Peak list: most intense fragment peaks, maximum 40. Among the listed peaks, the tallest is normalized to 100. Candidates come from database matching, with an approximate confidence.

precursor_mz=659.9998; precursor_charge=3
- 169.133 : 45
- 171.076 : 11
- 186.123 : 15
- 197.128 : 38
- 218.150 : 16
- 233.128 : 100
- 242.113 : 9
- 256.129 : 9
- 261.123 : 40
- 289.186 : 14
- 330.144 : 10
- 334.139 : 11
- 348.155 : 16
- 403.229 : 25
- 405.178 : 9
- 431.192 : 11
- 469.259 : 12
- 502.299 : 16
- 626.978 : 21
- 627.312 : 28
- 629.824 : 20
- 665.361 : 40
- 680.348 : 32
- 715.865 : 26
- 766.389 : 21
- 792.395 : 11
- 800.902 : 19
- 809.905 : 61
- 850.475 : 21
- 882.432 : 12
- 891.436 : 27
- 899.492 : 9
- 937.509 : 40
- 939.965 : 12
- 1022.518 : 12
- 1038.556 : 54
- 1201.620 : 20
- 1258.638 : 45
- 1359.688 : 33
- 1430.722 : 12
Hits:
- VPYSTATGYTSK(+57.02)YVNAAK (highly likely)
Mods: carbamidomethylation on K12
Calculated mass: 1976.9844 Da
Matched intensity: 89%
Bond coverage: 16 of 17
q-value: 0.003
Taxon: Flavobacterium johnsoniae
Measured neutral mass: 1976.978 Da
Peak labels: 233.128 (int PY-CO) | 809.905 (y15^2) | 1038.556 (y9) | 1258.638 (y11) | 169.133 (a2) | 261.123 (int PY) | 665.361 (y6) | 937.509 (y8) | 197.128 (b2) | 1359.688 (y12) | 680.348 (y12^2) | 627.312 (y17^3 13C) | 891.436 (y16^2) | 715.865 (y13^2) | 403.229 (y4) | 850.475 (y7) | 766.389 (y14^2) | 626.978 (y17^3) | 1201.620 (y10) | 629.824 (y11^2) | 800.902 (y15-H2O^2) | 218.150 (y2) | 348.155 (int PYS) | 502.299 (y5) | 289.186 (y3) | 469.259 (y8^2) | 939.965 (y17^2) | 1430.722 (y13) | 882.432 (y16-H2O^2) | 330.144 (int PYS-H2O)

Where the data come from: The sample derives from Flavobacterium johnsoniae UW101. Sample details: strain: UW101; extract: SDS-PAGE gel bands, trypsin digest. Digested with trypsin. Mass spectrometer used: Orbitrap Fusion Lumos.